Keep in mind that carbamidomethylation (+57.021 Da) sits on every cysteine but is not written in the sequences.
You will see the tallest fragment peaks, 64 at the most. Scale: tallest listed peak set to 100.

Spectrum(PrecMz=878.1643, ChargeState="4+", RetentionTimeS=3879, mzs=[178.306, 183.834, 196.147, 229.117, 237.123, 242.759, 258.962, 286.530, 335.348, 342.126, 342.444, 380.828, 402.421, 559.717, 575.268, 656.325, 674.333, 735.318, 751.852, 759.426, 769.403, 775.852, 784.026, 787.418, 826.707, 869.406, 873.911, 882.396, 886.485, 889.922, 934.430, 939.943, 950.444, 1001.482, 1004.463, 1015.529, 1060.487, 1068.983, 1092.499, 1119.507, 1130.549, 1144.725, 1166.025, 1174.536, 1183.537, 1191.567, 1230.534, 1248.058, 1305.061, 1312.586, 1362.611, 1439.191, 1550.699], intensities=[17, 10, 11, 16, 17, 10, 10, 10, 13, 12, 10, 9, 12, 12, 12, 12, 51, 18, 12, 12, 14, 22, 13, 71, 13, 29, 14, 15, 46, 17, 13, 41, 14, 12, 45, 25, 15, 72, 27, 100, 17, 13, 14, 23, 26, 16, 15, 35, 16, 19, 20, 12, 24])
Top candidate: SEKETVIVEEQTEETQVTEEVTEEEEKEAK
Probability: 90%
Runners-up: none close
Elemental formula: C145H237N35O65 | Explained intensity: 63%
Annotation: {"y19^2": 1119.507, "y18^2": 1068.983, "b7": 787.418, "b6": 674.333, "b8": 886.485, "y17^2": 1004.463, "y16^2": 939.943, "y21^2": 1248.058, "y9": 1092.499, "y20^2": 1183.537, "b9": 1015.529, "y13": 1550.699, "y10-17": 1174.536, "y13^2": 775.852, "y22^2": 1312.586, "y10": 1191.567, "VE internal": 229.117, "b7-18": 769.403, "precursor-17^4": 873.911, "b5": 575.268, "a7": 759.426, "b6-18": 656.325}

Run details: Sampled organism(s): Homo sapiens. Protease used: trypsin. MS2 spectra: HCD, acquired on Orbitrap Fusion Lumos.